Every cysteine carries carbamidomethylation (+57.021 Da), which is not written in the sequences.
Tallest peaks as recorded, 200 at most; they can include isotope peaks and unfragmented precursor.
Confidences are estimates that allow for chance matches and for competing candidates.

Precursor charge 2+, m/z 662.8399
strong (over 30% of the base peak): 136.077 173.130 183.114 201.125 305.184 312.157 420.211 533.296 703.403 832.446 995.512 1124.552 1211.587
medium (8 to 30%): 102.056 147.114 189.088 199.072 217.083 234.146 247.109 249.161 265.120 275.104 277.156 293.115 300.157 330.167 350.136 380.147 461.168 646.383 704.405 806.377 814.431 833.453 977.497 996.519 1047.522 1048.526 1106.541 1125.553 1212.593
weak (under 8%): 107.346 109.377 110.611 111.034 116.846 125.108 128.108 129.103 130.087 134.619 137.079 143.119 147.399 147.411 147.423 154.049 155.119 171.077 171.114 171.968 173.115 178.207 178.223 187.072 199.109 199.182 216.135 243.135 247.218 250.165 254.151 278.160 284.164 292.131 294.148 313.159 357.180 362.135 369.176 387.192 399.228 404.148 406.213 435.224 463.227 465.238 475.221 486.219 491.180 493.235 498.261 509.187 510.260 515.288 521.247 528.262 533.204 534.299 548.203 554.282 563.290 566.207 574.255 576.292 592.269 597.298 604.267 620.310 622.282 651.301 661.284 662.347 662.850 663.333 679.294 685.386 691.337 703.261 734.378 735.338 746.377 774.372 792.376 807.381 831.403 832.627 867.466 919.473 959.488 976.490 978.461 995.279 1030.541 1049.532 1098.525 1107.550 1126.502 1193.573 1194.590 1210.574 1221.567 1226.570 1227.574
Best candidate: LSEYEGILDASK
Posterior probability: 99%
Chemical formula: C58H93N13O22
Calculated monoisotopic mass: 1323.6558 Da
Mass error: +7.1 ppm
Matched intensity: 82%
Cleavages seen: 11 of 11
Observed mass: 1323.665 Da
What each peak is:
y1: 147.114
y2: 234.146
y3: 305.184
y4: 420.211
y5: 533.296
y6: 646.383
y7: 703.403
y8: 832.446
y9: 995.512
y9++: 498.261
y10: 1124.552
y11: 1211.587
b2: 201.125
b3: 330.167
b4: 493.235
b5: 622.282
b6: 679.294
b7: 792.376
y1-H2O: 129.103
y1-NH3: 130.087
y2-H2O: 216.135
y5-H2O: 515.288
y7-H2O: 685.386
y8-H2O: 814.431
y9-H2O: 977.497
y10-H2O: 1106.541
y11-H2O: 1193.573
y11-H2O++: 597.298
b2-H2O: 183.114
b3-H2O: 312.157
b4-H2O: 475.221
b5-H2O: 604.267
b7-H2O: 774.372
a2: 173.130
a4: 465.238
a6: 651.301
internal GI-CO: 143.119
internal GI: 171.114
internal EG: 187.072
internal SE-CO: 189.088
internal SE-H2O: 199.072
internal SE: 217.083
internal EY-CO: 265.120
internal EY-H2O: 275.104
internal EY: 293.115
internal EGI: 300.157
internal YEG: 350.136
internal SEY-H2O: 362.135
internal SEY: 380.147
internal LDAS: 387.192
internal GILD: 399.228
internal YEGI: 463.227
internal SEYE: 509.187
E immonium: 102.056
Y immonium: 136.077
Y immonium iso1: 137.079
b3-H2O iso1: 313.159
y5 iso1: 534.299
y7 iso1: 704.405
y8 iso1: 833.453
y9 iso1: 996.519
y10-H2O iso1: 1107.550
y10 iso1: 1125.553
y11-H2O iso1: 1194.590
y11 iso1: 1212.593

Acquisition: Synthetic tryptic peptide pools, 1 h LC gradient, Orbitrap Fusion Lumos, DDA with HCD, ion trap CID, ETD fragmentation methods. Sample conditions: run type: standard; material: synthetic tryptic peptide pool. Fragmentation by HCD. The peptides are synthetic standards.